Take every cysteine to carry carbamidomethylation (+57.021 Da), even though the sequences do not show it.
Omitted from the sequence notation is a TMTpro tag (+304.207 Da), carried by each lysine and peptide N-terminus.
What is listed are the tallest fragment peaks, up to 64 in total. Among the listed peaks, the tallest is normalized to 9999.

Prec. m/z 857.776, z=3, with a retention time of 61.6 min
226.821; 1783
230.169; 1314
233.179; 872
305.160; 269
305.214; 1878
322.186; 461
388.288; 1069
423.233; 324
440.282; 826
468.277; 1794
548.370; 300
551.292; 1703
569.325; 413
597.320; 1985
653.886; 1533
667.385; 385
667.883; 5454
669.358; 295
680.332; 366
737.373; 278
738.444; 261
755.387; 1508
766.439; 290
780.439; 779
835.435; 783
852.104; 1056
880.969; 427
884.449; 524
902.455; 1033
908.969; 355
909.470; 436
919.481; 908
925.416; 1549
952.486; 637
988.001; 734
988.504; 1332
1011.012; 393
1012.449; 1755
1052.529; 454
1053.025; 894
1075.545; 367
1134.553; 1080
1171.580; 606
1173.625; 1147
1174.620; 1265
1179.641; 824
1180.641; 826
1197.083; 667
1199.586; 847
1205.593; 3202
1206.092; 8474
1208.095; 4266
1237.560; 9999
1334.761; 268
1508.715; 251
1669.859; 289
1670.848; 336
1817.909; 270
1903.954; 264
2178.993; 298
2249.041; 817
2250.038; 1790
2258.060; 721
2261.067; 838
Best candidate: YEASFKPQSGGMEQTFR
Match probability: 0.99
Lower-ranked matches: none
Calculated mass: 2570.3085 Da; Explained intensity: 52%; Backbone bonds with an ion: 13 of 16; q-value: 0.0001
Marked peaks: 322.186 (y2), 423.233 (y3), 551.292 (y4), 680.332 (y5), 925.416 (y8), 1012.449 (y9), 1237.560 (y11), 1669.859 (y12), 835.435 (y12++), 908.969 (y13++), 1903.954 (y14), 952.486 (y14++), 988.001 (y15++), 1052.529 (y16++), 468.277 (b1), 597.320 (b2), 755.387 (b4), 902.455 (b5), 1334.761 (b6), 667.883 (b6++), 780.439 (b8++), 880.969 (b11++), 1011.012 (b13++), 305.160 (y2-NH3), 737.373 (b4-H2O), 884.449 (b5-H2O), 440.282 (a1), 569.325 (a2), 852.104 (parent-NH3+++), 738.444 (int ASFK), 305.214 (cleaved tag), 909.470 (y13++ M+1), 988.504 (y15++ M+1), 1053.025 (y16++ M+1)

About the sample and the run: enzyme=trypsin. The data come from Orbitrap Fusion Lumos.